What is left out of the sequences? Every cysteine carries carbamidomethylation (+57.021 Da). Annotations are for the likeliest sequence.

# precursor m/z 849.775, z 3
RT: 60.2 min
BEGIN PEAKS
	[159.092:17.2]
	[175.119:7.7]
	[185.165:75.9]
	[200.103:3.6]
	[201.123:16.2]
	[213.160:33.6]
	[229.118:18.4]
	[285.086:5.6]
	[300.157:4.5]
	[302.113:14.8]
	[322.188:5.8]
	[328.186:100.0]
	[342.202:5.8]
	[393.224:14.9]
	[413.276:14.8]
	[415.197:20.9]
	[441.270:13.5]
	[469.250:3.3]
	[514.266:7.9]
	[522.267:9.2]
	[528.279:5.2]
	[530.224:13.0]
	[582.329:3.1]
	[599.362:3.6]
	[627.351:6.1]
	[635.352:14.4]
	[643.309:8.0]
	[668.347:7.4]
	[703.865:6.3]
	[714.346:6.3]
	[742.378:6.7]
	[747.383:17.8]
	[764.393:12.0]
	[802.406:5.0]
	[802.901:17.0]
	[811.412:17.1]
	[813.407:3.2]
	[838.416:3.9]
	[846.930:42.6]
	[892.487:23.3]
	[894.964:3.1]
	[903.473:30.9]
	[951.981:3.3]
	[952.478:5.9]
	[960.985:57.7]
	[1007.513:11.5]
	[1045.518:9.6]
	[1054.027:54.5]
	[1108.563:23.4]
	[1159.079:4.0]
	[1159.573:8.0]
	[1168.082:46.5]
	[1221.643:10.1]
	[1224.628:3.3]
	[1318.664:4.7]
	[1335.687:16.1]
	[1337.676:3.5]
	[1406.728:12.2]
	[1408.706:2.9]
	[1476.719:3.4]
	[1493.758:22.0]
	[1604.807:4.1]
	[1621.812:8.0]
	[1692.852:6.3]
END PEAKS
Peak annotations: 159.092 -> immonium W | 175.119 -> y1 | 185.165 -> a2 | 200.103 -> internal-AQ | 201.123 -> internal-ID-CO | 213.160 -> b2 | 229.118 -> internal-ID | 300.157 -> internal-DLA | 302.113 -> internal-WD | 322.188 -> y2 | 328.186 -> b3 | 342.202 -> internal-IDL | 393.224 -> y3 | 413.276 -> a4 | 415.197 -> internal-DLW | 441.270 -> b4 | 522.267 -> y4 | 528.279 -> internal-IDLW | 530.224 -> internal-DLWD | 627.351 -> b5 | 635.352 -> y5 | 668.347 -> y11²⁺ | 703.865 -> y12²⁺ | 742.378 -> b6 | 747.383 -> y13²⁺ | 764.393 -> y6 | 802.406 -> y14-H2O²⁺ | 802.901 -> y14-NH3²⁺ | 811.412 -> y14²⁺ | 838.416 -> y15-NH3²⁺ | 846.930 -> y15²⁺ | 892.487 -> y7 | 894.964 -> y16-NH3²⁺ | 903.473 -> y16²⁺ | 951.981 -> y17-H2O²⁺ | 952.478 -> y17-NH3²⁺ | 960.985 -> y17²⁺ | 1007.513 -> y8 | 1045.518 -> y18-NH3²⁺ | 1054.027 -> y18²⁺ | 1108.563 -> y9 | 1159.079 -> y20-H2O²⁺ | 1159.573 -> y20-NH3²⁺ | 1168.082 -> y20²⁺ | 1221.643 -> y10 | 1224.628 -> y21²⁺ | 1318.664 -> y11-NH3 | 1335.687 -> y11 | 1406.728 -> y12 | 1476.719 -> y13-NH3 | 1493.758 -> y13 | 1621.812 -> y14 | 1692.852 -> y15
ID: VIDLWDLAQSANLTDKELEAFR, probability 0.99
PTMs: none; Formula: C114H179N29O37; Calculated mass: 2546.3017 Da; Measured neutral mass: 2546.303 Da; Stretches of unproven order: none

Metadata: The sample comes from Homo sapiens. The peptides result from digestion with trypsin. The spectra were recorded with HCD fragmentation.